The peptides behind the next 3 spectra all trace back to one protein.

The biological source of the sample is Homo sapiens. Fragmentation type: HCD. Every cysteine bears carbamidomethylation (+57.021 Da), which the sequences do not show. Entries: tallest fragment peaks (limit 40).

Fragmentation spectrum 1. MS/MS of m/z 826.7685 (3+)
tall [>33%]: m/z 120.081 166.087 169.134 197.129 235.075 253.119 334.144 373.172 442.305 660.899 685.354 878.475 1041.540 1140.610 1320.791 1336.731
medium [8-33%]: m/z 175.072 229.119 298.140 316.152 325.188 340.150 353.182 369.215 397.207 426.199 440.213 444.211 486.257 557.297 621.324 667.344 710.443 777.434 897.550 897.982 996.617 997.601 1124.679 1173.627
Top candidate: IDSVAAQPTATSPVVYTRPAISSF - 99%
Explained peaks: 120.081: F immonium; 166.087: y1; 169.134: int(PV-CO); 175.072: int(SS); 197.129: int(PV); 229.119: b2; 253.119: y2; 298.140: b3-H2O; 316.152: b3; 340.150: y3; 369.215: int(PAIS); 373.172: int(DSVA); 397.207: b4-H2O; 486.257: b5; 557.297: b6; 621.324: y6; 667.344: b7-H2O; 685.354: b7; 777.434: y7; 878.475: y8; 1041.540: y9; 1140.610: y10; 1336.731: y12
Probably mixed in: SM[+15.9949]VPVQVQLDVPVVK/2 at m/z 827.47, with 235.075: b2; 334.144: b3; 442.305: y4; 996.617: y9; 1320.791: y12

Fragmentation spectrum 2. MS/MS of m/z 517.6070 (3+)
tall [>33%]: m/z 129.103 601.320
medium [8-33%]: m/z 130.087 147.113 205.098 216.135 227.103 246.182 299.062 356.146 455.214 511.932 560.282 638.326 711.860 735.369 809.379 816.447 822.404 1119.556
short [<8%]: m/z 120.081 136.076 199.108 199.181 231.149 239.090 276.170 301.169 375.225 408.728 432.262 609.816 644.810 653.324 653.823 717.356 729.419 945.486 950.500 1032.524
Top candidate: KFGVSSESKPEEVK - 99%
Explained peaks: 120.081: F immonium; 129.103: y1-H2O; 130.087: y1-NH3; 147.113: y1; 199.108: int(PE-CO); 205.098: int(FG); 216.135: int(SK); 227.103: int(PE); 246.182: y2; 276.170: b2; 356.146: int(PEE); 375.225: y3; 408.728: y7^2; 432.262: b4; 455.214: int(PEEV); 511.932: precursor-NH3^3; 560.282: y10^2; 601.320: y5; 609.816: y11^2; 638.326: y12^2; 644.810: b12-NH3^2; 653.324: b12^2; 653.823: b12^2 13C; 711.860: y13^2; 717.356: b7-H2O; 729.419: y6; 735.369: b7; 816.447: y7; 822.404: b8; 945.486: y8; 950.500: b9; 1032.524: y9; 1119.556: y10

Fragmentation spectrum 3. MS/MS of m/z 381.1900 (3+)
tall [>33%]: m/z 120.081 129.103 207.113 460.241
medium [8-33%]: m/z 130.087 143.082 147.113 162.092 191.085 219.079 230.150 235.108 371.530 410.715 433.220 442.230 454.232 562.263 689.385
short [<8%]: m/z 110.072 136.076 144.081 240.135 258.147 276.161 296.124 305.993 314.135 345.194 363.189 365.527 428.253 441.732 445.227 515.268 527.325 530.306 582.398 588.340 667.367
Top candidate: SFSMTKPSEK - 99%
Explained peaks: 120.081: F immonium; 129.103: y1-H2O; 130.087: y1-NH3; 147.113: y1; 191.085: int(SM-CO); 207.113: a2; 219.079: int(SM); 230.150: int(TK); 235.108: b2; 258.147: y2-H2O; 296.124: int(PSE-H2O); 314.135: int(PSE); 345.194: y6^2; 363.189: y3; 410.715: y7^2; 442.230: y4-H2O; 445.227: y8-H2O^2; 454.232: y8^2; 460.241: y4; 588.340: y5; 689.385: y6

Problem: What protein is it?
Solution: Nuclear pore complex protein Nup153 (NUP153, P49790).

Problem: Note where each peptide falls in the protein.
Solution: IDSVAAQPTATSPVVYTRPAISSF (622-645), KFGVSSESKPEEVK (960-973), SFSMTKPSEK (1152-1161).

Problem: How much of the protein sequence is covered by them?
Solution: They cover 48 of 1475 residues (3%).